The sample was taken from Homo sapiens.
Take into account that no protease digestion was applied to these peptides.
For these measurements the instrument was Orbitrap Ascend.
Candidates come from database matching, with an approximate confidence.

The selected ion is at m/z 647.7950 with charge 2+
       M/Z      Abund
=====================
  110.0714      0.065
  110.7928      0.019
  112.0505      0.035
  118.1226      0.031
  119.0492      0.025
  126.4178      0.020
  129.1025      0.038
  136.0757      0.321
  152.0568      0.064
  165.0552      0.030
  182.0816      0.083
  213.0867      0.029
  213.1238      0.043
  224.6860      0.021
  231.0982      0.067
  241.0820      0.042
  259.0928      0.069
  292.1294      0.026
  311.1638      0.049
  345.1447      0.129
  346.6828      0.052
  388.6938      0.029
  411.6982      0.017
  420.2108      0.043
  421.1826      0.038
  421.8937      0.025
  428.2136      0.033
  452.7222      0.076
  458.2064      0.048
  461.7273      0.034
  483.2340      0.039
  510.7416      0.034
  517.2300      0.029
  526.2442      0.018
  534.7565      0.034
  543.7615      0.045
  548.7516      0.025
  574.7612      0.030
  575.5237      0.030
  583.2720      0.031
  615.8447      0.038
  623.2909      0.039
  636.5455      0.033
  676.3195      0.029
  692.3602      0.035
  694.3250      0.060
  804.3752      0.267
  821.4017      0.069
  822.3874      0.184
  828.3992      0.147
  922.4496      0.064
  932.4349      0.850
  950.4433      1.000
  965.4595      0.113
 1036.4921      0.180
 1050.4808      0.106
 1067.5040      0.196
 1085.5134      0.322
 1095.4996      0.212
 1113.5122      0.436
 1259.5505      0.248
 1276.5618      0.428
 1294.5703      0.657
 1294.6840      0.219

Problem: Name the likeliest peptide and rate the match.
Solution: EEAHRAQQYY
Certainty: 0.99
Other possibilities: nothing close

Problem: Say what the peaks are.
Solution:
950.44: b8
932.43: b8-H2O
1113.51: b9
1085.51: a9
136.08: immonium Y
804.38: b7-H2O
1095.50: b9-H2O
822.39: b7
1036.49: y8
828.40: y6
345.14: y2
965.46: y7
182.08: y1
259.09: b2
231.10: a2
110.07: immonium H
922.45: a8
694.33: b6
241.08: b2-H2O
483.23: y7(2+)
623.29: b5
583.27: y9(2+)
574.76: y9-NH3(2+)
676.32: b6-H2O
292.13: internal-QY
411.70: b7(2+)

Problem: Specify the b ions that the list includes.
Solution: b2, b5, b6, b7, b8 and b9.

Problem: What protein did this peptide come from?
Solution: Spectrin beta chain, non-erythrocytic 1 (SPTBN1, Q01082), residues 1589 to 1598.